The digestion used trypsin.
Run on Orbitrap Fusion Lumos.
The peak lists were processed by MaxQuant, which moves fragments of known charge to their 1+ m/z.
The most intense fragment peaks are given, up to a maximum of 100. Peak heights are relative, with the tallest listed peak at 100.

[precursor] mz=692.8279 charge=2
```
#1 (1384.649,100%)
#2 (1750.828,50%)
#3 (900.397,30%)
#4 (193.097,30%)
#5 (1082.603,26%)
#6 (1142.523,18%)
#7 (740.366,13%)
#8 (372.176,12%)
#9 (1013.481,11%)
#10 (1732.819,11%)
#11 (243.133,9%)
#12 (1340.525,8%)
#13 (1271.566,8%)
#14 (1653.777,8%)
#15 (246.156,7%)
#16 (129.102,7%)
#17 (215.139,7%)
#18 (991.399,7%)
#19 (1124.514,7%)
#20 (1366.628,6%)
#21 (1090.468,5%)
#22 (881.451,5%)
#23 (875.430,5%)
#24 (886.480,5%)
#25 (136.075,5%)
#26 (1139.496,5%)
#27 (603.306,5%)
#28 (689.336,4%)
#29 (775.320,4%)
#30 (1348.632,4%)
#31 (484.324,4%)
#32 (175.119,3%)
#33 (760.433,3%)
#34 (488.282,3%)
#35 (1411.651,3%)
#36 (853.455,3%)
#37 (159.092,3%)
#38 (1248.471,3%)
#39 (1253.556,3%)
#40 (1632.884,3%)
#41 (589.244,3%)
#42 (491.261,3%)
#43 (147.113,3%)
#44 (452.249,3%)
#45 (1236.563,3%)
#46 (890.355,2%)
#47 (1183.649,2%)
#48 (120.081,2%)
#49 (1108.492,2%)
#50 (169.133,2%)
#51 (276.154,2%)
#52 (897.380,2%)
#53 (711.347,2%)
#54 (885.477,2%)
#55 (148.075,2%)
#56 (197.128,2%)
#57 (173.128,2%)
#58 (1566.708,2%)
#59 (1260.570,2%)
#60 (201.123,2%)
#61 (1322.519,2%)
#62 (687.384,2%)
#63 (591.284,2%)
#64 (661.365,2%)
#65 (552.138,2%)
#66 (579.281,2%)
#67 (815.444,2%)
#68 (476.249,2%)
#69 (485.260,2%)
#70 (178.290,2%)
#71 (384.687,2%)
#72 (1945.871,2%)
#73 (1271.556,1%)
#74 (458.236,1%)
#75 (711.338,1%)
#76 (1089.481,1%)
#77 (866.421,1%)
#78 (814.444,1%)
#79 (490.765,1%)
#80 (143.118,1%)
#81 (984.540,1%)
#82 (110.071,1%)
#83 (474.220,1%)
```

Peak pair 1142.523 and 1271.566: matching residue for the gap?
The gap comes to 129.043. The residue that fits is glutamate (E), residue mass 129.043.

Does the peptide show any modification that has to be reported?
Affirmative: carbamidomethylation on C5.

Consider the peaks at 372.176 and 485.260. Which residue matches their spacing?
Taking the difference yields 113.084, in agreement with leucine or isoleucine (L/I), residue mass 113.084.

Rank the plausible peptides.
LEEIC(+57.02)HDLEAR, probability 0.99

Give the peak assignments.
110.071 immonium H, 175.119 y1, 215.139 a2, 243.133 b2, 246.156 y2, 372.176 b3, 485.260 b4, 488.282 y4, 603.306 y5, 740.366 y6, 897.380 b7, 900.397 y7, 1013.481 y8, 1124.514 y9-H2O, 1139.496 b9, 1142.523 y9, 1253.556 y10-H2O, 1271.566 y10, 1384.649 precursor

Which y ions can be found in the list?
y1, y2, y4, y5, y6, y7, y8, y9 and y10.

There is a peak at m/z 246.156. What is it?
m/z 246.156: y2, the last 2 residues (AR), charge 1+.

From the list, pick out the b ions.
b2, b3, b4, b7 and b9.

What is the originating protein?
Myosin-9 (Myh9, Q8VDD5), residues 913 to 923.